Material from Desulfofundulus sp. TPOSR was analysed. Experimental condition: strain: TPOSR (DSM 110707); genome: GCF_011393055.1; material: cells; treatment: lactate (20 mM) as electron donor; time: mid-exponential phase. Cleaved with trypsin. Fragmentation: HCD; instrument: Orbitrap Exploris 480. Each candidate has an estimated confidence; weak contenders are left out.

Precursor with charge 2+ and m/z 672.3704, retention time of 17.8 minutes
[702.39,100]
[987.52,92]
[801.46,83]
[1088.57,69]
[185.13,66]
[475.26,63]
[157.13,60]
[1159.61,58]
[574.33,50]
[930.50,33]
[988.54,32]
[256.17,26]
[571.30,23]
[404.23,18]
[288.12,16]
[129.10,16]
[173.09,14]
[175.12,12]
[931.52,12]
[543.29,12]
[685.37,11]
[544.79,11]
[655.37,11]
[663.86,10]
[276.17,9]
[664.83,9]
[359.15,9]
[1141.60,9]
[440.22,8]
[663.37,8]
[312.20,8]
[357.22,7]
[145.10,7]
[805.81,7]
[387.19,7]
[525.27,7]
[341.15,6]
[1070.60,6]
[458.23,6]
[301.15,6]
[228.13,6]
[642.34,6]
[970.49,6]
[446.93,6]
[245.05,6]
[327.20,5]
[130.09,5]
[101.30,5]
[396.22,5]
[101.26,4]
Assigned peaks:
y(1) +R: 175.12
y(2) +T: 276.17
y(3) +Q: 404.23
y(4) +A: 475.26
y(5) +V: 574.33
y(6) +Q: 702.39
y(7) +V: 801.46
y(8) +E: 930.50
y(9) +G: 987.52
y(10) +T: 1088.57
y(10)(2+): 544.79
y(11) +A: 1159.61
b(2) +AL: 185.13
b(3) +A: 256.17
b(6) +TGE: 543.29
b(7) +V: 642.34
y(6)-NH3: 685.37
y(9)-NH3: 970.49
y(11)-H2O: 1141.60
y(11)-H2O(2+): 571.30
b(5)-H2O: 396.22
b(6)-H2O: 525.27
a(2): 157.13
precursor-H2O(2+): 663.37
precursor-NH3(2+): 663.86
internal AT-CO: 145.10
internal AT: 173.09
internal VQ: 228.13
internal TGE: 288.12
internal AQT: 301.15
internal TGEV: 387.19
Hits:
1. ALATGEVQVAQTR [99%]
Precursor error: +4.3 ppm
Protein: histidine kinase (GFC01_14815, A0A6N7IWH0)
Residues: 192-204
Residues whose order the peaks leave open: A1-L2